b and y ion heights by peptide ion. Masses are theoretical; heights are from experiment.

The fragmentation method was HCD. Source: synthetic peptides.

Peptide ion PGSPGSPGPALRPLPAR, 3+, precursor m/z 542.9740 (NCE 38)
155.081	59	b2+
172.108	2	y3++
175.119	24	y1+
242.114	46	b3+
246.156	1	y2+
339.166	2	b4+
343.209	4	y3+
396.188	1	b5+
411.769	1	y7++
483.220	1	b6+
495.814	8	y9++
524.325	10	y10++
553.346	14	y5+
572.851	69	y11++
616.367	26	y12++
644.878	53	y13++
693.404	100	y14++
709.447	1	y6+
736.920	22	y15++
765.431	54	y16++
1144.695	1	y11+

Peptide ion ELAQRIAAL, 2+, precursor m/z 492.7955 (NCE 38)
132.102	43	y1+
203.139	22	y2+
243.134	10	b2+
274.176	1	y3+
299.669	1	b5++
314.171	2	b3+
543.361	17	y5+
598.331	16	b5+
671.420	27	y6+
711.415	5	b6+
742.457	100	y7+
782.452	10	b7+
853.489	6	b8+
855.541	5	y8+

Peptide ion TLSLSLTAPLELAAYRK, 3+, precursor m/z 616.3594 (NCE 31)
147.113	46	y1+
215.139	100	b2+
302.171	30	b3+
466.277	14	y3+
530.811	69	y9++
537.314	26	y4+
566.330	31	y10++
608.352	23	y5+
673.396	30	y12++
716.912	57	y13++
721.436	21	y6+
773.454	30	y14++
816.970	73	y15++
850.478	17	y7+
1060.615	79	y9+
1131.652	21	y10+
1232.700	17	y11+

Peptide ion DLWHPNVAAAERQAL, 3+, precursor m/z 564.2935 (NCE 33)
132.102	54	y1+
203.139	9	y2+
229.118	21	b2+
331.198	4	y3+
344.193	5	y6++
379.711	2	y7++
382.180	6	b6++
415.198	5	b3+
431.714	12	b7++
467.233	9	b8++
487.299	19	y4+
502.751	2	b9++
538.270	2	b10++
552.257	35	b4+
570.312	3	y11++
616.341	41	y5+
638.841	4	y12++
680.841	4	b12++
687.378	71	y6+
731.881	6	y13++
744.871	7	b13++
758.416	100	y7+
763.352	38	b6+
780.389	8	b14++
829.453	23	y8+
862.421	44	b7+
928.521	2	y9+
933.458	16	b8+
1004.495	6	b9+
1042.564	1	y10+
1139.617	15	y11+

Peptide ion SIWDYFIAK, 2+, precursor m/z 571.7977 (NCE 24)
147.113	1	y1+
201.123	31	b2+
218.150	3	y2+
331.234	1	y3+
387.203	2	b3+
471.740	31	y7++
478.302	2	y4+
502.230	1	b4+
528.282	2	y8++
641.366	8	y5+
665.293	1	b5+
756.393	17	y6+
812.361	1	b6+
925.445	1	b7+
942.472	100	y7+
996.483	1	b8+
1055.556	1	y8+

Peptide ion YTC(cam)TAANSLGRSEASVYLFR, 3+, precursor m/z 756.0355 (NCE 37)
175.119	47	y1+
265.118	30	b2+
322.187	11	y2+
425.149	3	b3+
435.271	8	y3+
598.335	19	y4+
614.328	5	y10++
642.838	15	y11++
697.403	7	y5+
699.380	12	y12++
742.896	25	y13++
784.435	12	y6+
799.918	44	y14++
835.436	74	y15++
855.472	21	y7+
870.955	97	y16++
921.479	89	y17++
984.515	8	y8+
1001.494	100	y18++
1052.018	25	y19++
1071.547	18	y9+

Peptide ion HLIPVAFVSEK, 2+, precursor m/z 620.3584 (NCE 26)
147.113	3	y1+
251.150	78	b2+
276.155	2	y2+
363.187	7	y3+
364.234	58	b3+
389.734	1	b7++
438.745	3	y8++
439.268	1	b8++
461.287	1	b4+
462.256	3	y4+
482.784	1	b9++
495.287	1	y9++
560.355	1	b5+
609.324	3	y5+
631.393	3	b6+
680.361	3	y6+
778.461	3	b7+
779.430	1	y7+
876.483	100	y8+
964.561	1	b9+
989.567	61	y9+
1093.604	2	b10+
1102.651	15	y10+

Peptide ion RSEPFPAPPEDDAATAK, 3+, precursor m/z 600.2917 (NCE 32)
147.113	6	y1+
218.150	3	y2+
244.140	1	b2+
309.156	3	b5++
319.198	2	y3+
357.682	6	b6++
373.183	9	b3+
390.235	2	y4+
393.201	2	b7++
459.214	21	y9++
461.272	5	y5+
470.236	9	b4+
507.741	100	y10++
576.299	4	y6+
617.304	65	b5+
691.326	4	y7+
714.357	3	b6+
785.394	66	b7+
820.368	6	y8+
882.447	1	b8+
917.421	36	y9+
1014.474	29	y10+
1085.511	3	y11+
1182.564	1	y12+